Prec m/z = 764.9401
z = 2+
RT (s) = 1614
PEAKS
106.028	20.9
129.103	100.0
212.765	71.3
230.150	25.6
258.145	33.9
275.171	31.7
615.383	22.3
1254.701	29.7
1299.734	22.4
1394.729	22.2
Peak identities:
mz,ion
275.171,y2
615.383,y6
1299.734,y12
230.150,b2
1254.701,b12
129.103,y1-H2O
258.145,y2-NH3
Peptide: TKADQEKLGVAIQK, 60%; or other, 40%

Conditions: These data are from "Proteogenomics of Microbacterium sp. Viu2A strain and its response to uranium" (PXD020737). The sample was prepared from Microbacterium sp. The sample: strain: Viu2A. The digestion used trypsin. Mass spectrometer: Q Exactive HF.